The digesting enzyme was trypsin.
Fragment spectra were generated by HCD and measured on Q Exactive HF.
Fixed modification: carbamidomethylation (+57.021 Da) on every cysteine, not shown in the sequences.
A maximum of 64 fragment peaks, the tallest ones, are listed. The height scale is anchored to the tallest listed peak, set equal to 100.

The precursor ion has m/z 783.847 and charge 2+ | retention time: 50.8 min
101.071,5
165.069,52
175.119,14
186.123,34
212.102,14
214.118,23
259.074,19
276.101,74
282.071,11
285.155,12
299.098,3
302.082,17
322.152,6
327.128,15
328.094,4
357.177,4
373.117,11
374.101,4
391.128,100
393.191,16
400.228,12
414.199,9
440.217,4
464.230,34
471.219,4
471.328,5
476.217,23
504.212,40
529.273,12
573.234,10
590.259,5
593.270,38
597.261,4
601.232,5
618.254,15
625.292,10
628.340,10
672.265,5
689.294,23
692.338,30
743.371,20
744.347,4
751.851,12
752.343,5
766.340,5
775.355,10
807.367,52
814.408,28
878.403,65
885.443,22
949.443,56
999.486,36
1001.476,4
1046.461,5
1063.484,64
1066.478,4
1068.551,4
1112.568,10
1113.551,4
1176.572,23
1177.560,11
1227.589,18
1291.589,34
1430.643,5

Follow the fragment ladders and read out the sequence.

With a charge of 2+, the precursor at m/z 783.847 amounts to 1565.679 Da as a neutral molecule.

For the y series, read from the C-terminus and start from water plus a proton (19.018):
y1 175.119: +156.101 = R
y2 322.152: +147.033 = M(+15.99)
y3 393.191: +71.039 = A
y4 464.230: +71.039 = A
y5 593.270: +129.040 = E
y6 692.338: +99.068 = V
y7 807.367: +115.029 = D
y8 878.403: +71.036 = A
y9 949.443: +71.040 = A
y10 1063.484: +114.041 = N
y11 1176.572: +113.088 = L/I
y12 1291.589: +115.017 = D
Delta (MH+ - last y): 275.10 = maybe M(+15.99) + Q; order not shown

From the N-terminus, the b series, with one proton (1.007) as its origin:
b2 276.101: +275.094 = maybe M(+15.99) + Q; order not shown
b3 391.128: +115.027 = D
b4 504.212: +113.084 = L/I
b5 618.254: +114.042 = N
b6 689.294: +71.040 = A

Combined: (275.094 Da)DLNAADVEAAM[+15.9949]R. These steps give only the mass of each gap. Leu and Ile weigh the same, so both are written L.

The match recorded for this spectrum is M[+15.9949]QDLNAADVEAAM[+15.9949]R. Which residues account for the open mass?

275.094: M[+15.9949]Q, 275.094 by calculation
The whole peptide comes to 1565.681 Da, against 1565.679 measured.

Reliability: 0.99
Fragment annotation: {"imm Q": 101.07, "y1": 175.12, "b2-64": 212.10, "b2-17": 259.07, "b2": 276.10, "y2": 322.15, "b3-64": 327.13, "int QDL": 357.18, "b3-18": 373.12, "b3-17": 374.10, "b3": 391.13, "y3": 393.19, "y4-64": 400.23, "int DLNA": 414.20, "b4-64": 440.22, "y4": 464.23, "int QDLN": 471.22, "a4": 476.22, "b4": 504.21, "y5-64": 529.27, "a5": 590.26, "y5": 593.27, "b5-17": 601.23, "b5": 618.25, "b6-64": 625.29, "y6-64": 628.34, "b6-17": 672.27, "b6": 689.29, "y6": 692.34, "y7-64": 743.37, "precursor-64^2+": 751.85, "y7": 807.37, "y8-64": 814.41, "y8": 878.40, "y9-64": 885.44, "y9": 949.44, "y10-64": 999.49, "y10-17": 1046.46, "y10": 1063.48, "y11-64": 1112.57, "y11": 1176.57, "y12-64": 1227.59, "y12": 1291.59}